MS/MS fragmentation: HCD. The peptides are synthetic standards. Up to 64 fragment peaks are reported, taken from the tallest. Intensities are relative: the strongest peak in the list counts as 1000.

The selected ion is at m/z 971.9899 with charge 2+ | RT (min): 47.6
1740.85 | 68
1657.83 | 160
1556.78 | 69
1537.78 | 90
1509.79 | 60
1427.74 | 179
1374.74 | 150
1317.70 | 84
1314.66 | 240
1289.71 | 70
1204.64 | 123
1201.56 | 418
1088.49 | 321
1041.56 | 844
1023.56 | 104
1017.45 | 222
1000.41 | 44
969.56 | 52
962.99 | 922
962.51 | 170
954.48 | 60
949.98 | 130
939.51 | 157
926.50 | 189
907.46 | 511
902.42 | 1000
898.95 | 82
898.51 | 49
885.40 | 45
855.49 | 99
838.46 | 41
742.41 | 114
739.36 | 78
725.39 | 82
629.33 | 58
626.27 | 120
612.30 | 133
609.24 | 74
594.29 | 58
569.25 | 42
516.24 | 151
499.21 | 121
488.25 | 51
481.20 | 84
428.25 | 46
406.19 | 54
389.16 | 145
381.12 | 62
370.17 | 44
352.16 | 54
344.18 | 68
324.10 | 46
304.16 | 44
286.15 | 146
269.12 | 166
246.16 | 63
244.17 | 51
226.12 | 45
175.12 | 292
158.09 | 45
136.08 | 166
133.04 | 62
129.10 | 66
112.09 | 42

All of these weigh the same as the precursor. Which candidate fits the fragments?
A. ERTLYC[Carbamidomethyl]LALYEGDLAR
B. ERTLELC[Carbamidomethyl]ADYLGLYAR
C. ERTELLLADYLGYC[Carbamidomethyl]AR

ERTELLLADYLGYC[Carbamidomethyl]AR, listed as C.

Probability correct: 99%
Peak annotations: 112.09 -> imm R-NH3; 133.04 -> imm C(cam); 136.08 -> imm Y; 158.09 -> y1-NH3; 175.12 -> y1; 246.16 -> y2; 269.12 -> b2-NH3; 286.15 -> b2; 324.10 -> internal-YC[Carbamidomethyl]; 344.18 -> internal-TEL; 370.17 -> b3-NH3; 381.12 -> internal-GYC[Carbamidomethyl]; 389.16 -> y3-NH3; 406.19 -> y3; 488.25 -> a4; 499.21 -> b4-NH3; 516.24 -> b4; 569.25 -> y4; 609.24 -> y5-NH3; 612.30 -> b5-NH3; 626.27 -> y5; 629.33 -> b5; 725.39 -> b6-NH3; 739.36 -> y6; 742.41 -> b6; 838.46 -> b7-NH3; 855.49 -> b7; 885.40 -> y7-NH3; 898.95 -> y15-NH3++; 902.42 -> y7; 907.46 -> y15++; 962.99 -> precursor-H2O++; 1000.41 -> y8-NH3; 1017.45 -> y8; 1023.56 -> b9-H2O; 1041.56 -> b9; 1088.49 -> y9; 1201.56 -> y10; 1204.64 -> b10; 1289.71 -> a11; 1314.66 -> y11; 1317.70 -> b11; 1374.74 -> b12; 1427.74 -> y12; 1509.79 -> a13; 1537.78 -> b13; 1556.78 -> y13; 1657.83 -> y14